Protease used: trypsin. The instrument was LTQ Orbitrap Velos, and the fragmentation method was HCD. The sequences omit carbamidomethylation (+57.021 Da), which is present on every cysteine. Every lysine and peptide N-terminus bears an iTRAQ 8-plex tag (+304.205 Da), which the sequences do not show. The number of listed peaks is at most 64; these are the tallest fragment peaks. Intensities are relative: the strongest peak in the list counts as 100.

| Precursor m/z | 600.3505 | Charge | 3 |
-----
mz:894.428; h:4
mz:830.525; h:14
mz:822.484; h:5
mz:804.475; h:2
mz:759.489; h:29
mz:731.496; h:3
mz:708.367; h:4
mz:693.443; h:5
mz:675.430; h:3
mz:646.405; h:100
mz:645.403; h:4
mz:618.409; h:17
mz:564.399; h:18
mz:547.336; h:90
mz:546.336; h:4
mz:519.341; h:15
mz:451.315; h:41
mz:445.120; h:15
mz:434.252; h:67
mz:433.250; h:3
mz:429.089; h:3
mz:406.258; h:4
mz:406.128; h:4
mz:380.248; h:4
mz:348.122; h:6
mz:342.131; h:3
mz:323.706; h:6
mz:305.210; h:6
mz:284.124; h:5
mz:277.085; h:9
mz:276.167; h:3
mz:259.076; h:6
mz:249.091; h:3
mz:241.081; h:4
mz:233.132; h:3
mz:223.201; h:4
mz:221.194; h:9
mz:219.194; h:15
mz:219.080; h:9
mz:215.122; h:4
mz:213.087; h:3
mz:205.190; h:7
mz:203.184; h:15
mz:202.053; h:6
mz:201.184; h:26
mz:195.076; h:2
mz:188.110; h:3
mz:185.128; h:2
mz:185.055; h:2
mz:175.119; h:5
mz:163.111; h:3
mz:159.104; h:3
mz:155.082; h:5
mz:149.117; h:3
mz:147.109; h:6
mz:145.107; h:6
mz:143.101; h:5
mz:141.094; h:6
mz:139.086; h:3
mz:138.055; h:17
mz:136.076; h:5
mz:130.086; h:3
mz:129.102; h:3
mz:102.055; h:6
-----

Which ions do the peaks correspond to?
y1	451.315
y2	564.399
y3	693.443
y4	822.484
b1	434.252
b2	547.336
b3	646.405
b4	759.489
b5	830.525
y3-H2O	675.430
y4-H2O	804.475
a1	406.258
a2	519.341
a3	618.409
a4	731.496
internal IA	185.128
internal AM[Oxidation]	219.080
internal M[Oxidation]E-CO	249.091
internal M[Oxidation]E-H2O	259.076
internal M[Oxidation]E	277.085
internal AM[Oxidation]E	348.122
internal M[Oxidation]EE	406.128
imm(E)	102.055
cleaved tag	305.210

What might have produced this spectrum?
ELVIAM[Oxidation]EELK 0.99